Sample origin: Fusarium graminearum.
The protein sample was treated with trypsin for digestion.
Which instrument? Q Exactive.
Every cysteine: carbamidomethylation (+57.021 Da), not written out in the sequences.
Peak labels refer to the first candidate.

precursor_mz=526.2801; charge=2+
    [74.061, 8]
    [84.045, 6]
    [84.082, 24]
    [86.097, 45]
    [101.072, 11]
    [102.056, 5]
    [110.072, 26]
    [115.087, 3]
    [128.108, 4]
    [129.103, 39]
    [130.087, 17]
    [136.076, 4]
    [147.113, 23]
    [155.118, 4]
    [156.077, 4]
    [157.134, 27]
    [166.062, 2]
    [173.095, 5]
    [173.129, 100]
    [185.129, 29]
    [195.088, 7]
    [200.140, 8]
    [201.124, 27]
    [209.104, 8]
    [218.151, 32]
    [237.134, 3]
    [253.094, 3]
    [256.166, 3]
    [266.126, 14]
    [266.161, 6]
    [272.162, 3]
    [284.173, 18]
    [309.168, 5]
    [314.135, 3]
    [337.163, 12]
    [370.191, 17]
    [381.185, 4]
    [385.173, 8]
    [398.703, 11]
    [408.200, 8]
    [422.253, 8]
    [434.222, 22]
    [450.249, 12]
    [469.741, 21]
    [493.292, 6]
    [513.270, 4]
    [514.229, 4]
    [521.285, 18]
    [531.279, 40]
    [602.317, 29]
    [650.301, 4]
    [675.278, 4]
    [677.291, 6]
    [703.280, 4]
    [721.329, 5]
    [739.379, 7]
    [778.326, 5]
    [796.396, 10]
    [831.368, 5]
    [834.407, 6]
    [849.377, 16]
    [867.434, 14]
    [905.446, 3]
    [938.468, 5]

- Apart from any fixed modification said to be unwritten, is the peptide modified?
  No reportable modification.

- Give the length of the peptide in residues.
  Length: 11 residues.

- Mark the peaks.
  E-H2O immonium 84.045
K-NH3 immonium 84.082
L/I immonium 86.097
E immonium 102.056
H immonium 110.072
y1-H2O 129.103
y1-NH3 130.087
y1 147.113
a2 157.134
b2 185.129
int GH 195.088
y2-H2O 200.140
y2-NH3 201.124
int HA 209.104
y2 218.151
b3 256.166
int AGH 266.126
int PSE 314.135
int AAGH 337.163
y7++ 370.191
int APSE 385.173
y8++ 398.703
a5 422.253
y4 434.222
b5 450.249
y10++ 469.741
a6 493.292
y5-H2O 513.270
b6 521.285
y5 531.279
y6 602.317
y7 739.379
y8 796.396
b9 834.407
y9 867.434
b10 905.446
y10 938.468

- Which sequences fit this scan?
  LAAGHAPSEAK (near certain, 99%)